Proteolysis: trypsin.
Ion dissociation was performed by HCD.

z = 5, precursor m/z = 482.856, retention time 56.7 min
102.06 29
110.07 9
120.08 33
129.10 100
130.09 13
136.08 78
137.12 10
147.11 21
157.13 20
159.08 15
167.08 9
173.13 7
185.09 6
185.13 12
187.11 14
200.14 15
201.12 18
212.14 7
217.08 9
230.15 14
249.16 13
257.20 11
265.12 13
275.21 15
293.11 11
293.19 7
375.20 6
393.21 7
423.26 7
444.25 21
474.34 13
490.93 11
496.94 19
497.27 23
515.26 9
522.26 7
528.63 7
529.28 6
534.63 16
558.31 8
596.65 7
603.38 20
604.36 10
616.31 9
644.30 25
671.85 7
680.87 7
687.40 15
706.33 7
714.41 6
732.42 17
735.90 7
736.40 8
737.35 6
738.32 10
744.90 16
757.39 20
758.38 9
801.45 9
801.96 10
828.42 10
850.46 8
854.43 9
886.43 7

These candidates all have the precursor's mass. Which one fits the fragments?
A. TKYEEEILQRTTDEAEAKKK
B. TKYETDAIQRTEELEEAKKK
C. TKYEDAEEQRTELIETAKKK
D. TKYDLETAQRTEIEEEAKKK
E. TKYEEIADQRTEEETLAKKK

Option B. Count of matched b and y ions: 7 for A, 17 for B, 6 for C, 10 for D and 6 for E.

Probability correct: 99%
Peak annotations: 102.06: immonium E, 129.10: y1-H2O, 130.09: y1-NH3, 136.08: immonium Y, 147.11: y1, 212.14: b2-H2O, 230.15: b2, 257.20: y2-H2O, 275.21: y2, 293.19: y5-H2O 2+, 375.20: b3-H2O, 393.21: b3, 423.26: y7 2+, 474.34: y4, 496.94: y12 3+, 497.27: y12 3+ 13C, 515.26: int. QRTE, 522.26: b4, 534.63: y13 3+, 558.31: y14 3+, 596.65: y15 3+, 603.38: y5, 680.87: y11 2+, 714.41: y6-H2O, 732.42: y6, 735.90: y12-H2O 2+, 736.40: y12-NH3 2+, 738.32: b6, 744.90: y12 2+, 801.45: y13 2+, 801.96: y13 2+ 13C